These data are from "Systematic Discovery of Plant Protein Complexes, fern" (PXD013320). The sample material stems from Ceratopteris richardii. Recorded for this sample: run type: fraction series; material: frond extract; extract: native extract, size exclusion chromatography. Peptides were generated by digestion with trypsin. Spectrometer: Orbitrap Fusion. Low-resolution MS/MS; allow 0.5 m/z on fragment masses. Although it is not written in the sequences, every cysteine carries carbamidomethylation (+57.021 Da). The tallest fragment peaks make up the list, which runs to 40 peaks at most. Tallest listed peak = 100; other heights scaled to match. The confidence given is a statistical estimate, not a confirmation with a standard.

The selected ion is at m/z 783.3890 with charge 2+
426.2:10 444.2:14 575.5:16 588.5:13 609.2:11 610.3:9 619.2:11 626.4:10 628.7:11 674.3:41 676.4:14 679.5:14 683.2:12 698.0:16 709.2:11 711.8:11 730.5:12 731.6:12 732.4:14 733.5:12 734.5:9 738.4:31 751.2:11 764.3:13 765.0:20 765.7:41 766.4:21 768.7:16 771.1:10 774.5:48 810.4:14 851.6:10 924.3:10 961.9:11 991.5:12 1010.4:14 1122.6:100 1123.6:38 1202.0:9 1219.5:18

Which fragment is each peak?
{"y6": 738.4, "y7": 851.6, "y10": 1122.6, "b4": 444.2, "b9": 991.5, "b11": 1219.5, "b4-H2O": 426.2, "b8-H2O": 810.4, "prec-H2O++": 774.5, "y10 isotope": 1123.6}

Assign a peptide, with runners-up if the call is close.
(+42.01)-AESNPSSIYDITVK
Match confidence: 99%

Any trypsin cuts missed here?
None.

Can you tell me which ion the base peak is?
m/z 1122.6 is labelled y10, which refers to the last 10 residues (PSSIYDITVK), charge 1+.

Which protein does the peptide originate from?
Glutathione peroxidase (KP509_01G088500, A0A8T2VMR5), residues 2 to 15.